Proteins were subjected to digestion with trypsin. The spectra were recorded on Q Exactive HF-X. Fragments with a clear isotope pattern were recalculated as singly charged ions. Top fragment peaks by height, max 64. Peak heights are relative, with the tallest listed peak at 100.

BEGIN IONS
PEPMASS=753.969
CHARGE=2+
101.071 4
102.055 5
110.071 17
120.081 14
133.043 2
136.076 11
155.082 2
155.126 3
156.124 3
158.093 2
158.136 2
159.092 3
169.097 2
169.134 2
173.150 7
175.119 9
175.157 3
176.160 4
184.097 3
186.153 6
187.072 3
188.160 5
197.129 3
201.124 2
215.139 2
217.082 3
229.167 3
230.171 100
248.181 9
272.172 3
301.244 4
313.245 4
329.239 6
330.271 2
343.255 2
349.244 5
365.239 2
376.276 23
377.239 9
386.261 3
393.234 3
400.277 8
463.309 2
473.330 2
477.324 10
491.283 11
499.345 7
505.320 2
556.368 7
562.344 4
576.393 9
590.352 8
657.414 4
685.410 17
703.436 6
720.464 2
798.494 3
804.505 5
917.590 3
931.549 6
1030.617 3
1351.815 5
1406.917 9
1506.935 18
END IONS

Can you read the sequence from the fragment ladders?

The 2+ precursor at m/z 753.969 corresponds to a neutral mass of 1505.923 Da.

y series from the C-terminal end, starting value H2O + H+ (19.018):
y1 376.276: +357.258 = K(+229.16)
y2 477.324: +101.048 = T
y3 576.393: +99.069 = V
y? 804.505: +228.112 = a gap that could be D + L/I, or E + V, or M + P
y? 917.590: +113.085 = L/I
From: last y ion; to: whole peptide (MH+); difference: 589.34 = a stretch of undetermined residues

Stepping through the b ions from the N-terminus, beginning from a proton (1.007):
b1 377.239: +376.232 = F with the terminal +229.16
b2 491.283: +114.044 = N
b3 590.352: +99.069 = V
b4 703.436: +113.084 = L/I
b? 931.549: +228.113 = a gap that could be D + L/I, or E + V, or M + P
b? 1030.617: +99.068 = V
The last b ion falls 458.30 short of MH+ minus water, which corresponds to a gap that could be K(+229.16) + T

What the steps support is (+229.16)-FNVL[228.113]VTK(+229.16); they leave the rest open. Each L may be isoleucine.

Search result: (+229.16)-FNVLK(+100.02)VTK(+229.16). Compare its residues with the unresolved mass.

Gap 228.113 -> K(+100.02) (228.111)
The peptide's calculated mass is 1505.922 Da.

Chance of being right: 90%
Interpreted peaks:
230.171 → cleaved tag
376.276 → y1+
1506.935 → prec+
120.081 → imm F
491.283 → b2+
477.324 → y2+
576.393 → y3+
377.239 → b1+
590.352 → b3+
703.436 → b4+
931.549 → b5+
349.244 → a1+
804.505 → y4+
917.590 → y5+
1030.617 → b6+